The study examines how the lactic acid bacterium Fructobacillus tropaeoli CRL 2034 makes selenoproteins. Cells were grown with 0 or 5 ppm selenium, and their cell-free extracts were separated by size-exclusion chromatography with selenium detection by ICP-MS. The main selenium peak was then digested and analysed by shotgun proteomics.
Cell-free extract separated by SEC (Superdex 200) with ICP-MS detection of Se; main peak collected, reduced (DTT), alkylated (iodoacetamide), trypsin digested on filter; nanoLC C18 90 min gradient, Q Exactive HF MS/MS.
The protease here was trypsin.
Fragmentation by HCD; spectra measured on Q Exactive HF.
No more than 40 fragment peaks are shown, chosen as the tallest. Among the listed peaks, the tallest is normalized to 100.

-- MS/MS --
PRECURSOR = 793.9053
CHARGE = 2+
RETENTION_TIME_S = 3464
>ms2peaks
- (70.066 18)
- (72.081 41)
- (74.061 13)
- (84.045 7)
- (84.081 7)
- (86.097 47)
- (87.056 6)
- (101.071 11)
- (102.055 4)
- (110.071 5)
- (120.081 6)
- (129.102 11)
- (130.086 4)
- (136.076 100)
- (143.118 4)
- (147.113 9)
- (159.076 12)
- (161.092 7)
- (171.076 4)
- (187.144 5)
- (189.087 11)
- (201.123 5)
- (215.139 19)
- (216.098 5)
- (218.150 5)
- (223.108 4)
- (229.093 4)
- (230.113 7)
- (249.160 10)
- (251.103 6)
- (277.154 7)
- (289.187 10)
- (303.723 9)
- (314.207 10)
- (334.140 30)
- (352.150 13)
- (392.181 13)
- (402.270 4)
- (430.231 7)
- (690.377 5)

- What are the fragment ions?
  a1 (74.061) | imm. K-NH3 (84.081) | imm. L/I (86.097) | imm. N (87.056) | imm. F (120.081) | y1-H2O (129.102) | y1-NH3 (130.086) | imm. Y (136.076) | y1 (147.113) | a2 (161.092) | b2-H2O (171.076) | b2 (189.087) | y2-NH3 (201.123) | y2 (218.150) | internal SY-CO (223.108) | internal YL-CO (249.160) | internal SY (251.103) | internal YL (277.154) | y3 (289.187) | b3-H2O (334.140) | b3 (352.150) | internal YLD (392.181) | y4 (402.270) | y7 (690.377)

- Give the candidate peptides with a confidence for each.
  TSYLDLGFSNSLAAK - 99%

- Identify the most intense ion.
  The m/z 136.076 peak is imm. Y, meaning the immonium ion of tyrosine.

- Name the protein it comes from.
  Extracellular matrix binding protein (FTRO_0010710, A0A3F3H5N4), residues 40 to 54.

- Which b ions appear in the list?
  b2 and b3.

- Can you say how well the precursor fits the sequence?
  Referenced to the computed m/z of 793.9067, the error is -1.7 ppm.